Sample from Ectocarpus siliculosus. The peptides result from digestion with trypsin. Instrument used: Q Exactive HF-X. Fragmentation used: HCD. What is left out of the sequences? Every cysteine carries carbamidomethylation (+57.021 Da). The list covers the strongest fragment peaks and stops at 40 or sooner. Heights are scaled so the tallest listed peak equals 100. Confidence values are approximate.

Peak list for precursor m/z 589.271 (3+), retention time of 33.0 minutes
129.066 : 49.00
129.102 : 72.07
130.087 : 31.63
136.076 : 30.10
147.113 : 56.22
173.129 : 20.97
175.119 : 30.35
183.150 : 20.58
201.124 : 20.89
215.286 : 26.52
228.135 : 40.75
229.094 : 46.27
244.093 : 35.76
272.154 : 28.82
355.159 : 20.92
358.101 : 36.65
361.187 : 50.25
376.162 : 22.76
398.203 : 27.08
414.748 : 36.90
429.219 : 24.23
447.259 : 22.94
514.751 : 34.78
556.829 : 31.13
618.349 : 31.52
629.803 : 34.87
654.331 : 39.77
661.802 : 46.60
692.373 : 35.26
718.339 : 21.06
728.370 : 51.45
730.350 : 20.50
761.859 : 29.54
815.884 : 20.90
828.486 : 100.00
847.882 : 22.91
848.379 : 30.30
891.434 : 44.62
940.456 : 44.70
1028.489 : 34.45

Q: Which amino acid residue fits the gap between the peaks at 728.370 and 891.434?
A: Difference 163.064, in line with tyrosine (Y) (residue mass 163.063).

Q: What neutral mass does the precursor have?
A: 1764.791 Da [(m/z − 1.00728) × 3].

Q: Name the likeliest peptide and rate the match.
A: AGDSLFM(ox)HYSGHGGSVK (99%)

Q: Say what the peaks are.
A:
129.102: y1-H2O
147.113: y1
728.370: y8
129.066: b2
661.802: y12^2
891.434: y9
244.093: b3
629.803: y12-CH4SO^2
514.751: y10^2
1028.489: y10
130.087: y1-NH3
848.379: y16^2+i
136.076: immonium Y
761.859: y14^2
447.259: y5
847.882: y16^2
718.339: y13^2
815.884: y16-CH4SO^2

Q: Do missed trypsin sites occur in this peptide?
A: Missed sites: 0.

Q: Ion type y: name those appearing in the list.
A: y1, y5, y8, y9, y10, y12, y13, y14 and y16.

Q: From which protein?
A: Metacaspase (Esi_0024_0077, D8LJ59), residues 238 to 254; number of other genes with the same peptide: 1.

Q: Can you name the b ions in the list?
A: b2 and b3.